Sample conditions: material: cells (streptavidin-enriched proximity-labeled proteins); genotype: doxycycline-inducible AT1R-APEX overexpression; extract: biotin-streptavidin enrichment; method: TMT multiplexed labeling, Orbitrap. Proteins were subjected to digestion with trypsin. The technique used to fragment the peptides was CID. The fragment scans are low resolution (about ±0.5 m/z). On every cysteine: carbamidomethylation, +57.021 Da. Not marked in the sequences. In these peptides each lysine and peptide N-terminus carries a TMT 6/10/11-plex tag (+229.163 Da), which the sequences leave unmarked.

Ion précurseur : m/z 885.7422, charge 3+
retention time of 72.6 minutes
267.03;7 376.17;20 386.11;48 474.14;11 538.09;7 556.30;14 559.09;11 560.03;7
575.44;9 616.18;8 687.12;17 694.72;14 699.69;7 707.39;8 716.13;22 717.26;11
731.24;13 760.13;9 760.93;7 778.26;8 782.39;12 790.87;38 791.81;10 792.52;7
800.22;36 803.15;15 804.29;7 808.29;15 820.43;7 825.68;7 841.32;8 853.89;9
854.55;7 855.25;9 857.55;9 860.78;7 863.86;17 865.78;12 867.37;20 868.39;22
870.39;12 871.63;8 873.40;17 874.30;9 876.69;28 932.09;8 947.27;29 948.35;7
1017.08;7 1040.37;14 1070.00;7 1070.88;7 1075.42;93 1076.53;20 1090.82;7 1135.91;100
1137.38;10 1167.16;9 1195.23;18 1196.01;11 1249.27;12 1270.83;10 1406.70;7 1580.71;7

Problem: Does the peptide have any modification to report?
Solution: Yes, the peptide carries oxidation on M13.

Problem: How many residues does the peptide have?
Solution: 21 residues long.

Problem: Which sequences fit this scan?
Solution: CPEALFQPSFLGM[Oxidation]ESCGIHET (firm, 99%)

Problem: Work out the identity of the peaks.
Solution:
1135.91	b18++
1075.42	b7
386.11	y3
790.87	y14++
800.22	b5
947.27	b6
716.13	y6
1076.53	b7 M+1
687.12	b4
803.15	y7
694.72	b10-H2O++
1249.27	y11
717.26	y6 M+1
474.14	b6++
760.13	b11++
855.25	y15++
616.18	b3
932.09	y8
1580.71	y14
804.29	y7 M+1
1070.00	b17-H2O++
948.35	b6 M+1
1406.70	b10

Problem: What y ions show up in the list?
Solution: y3, y6, y7, y8, y11, y14 and y15.

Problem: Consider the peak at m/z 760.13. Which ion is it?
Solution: The ion b11++ gives the peak at m/z 760.13; it corresponds to the first 11 residues (CPEALFQPSFL), charge 2+.

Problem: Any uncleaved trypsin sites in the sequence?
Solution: Missed sites: 0.

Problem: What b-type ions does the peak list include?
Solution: b3, b4, b5, b6, b7, b10, b11 and b18.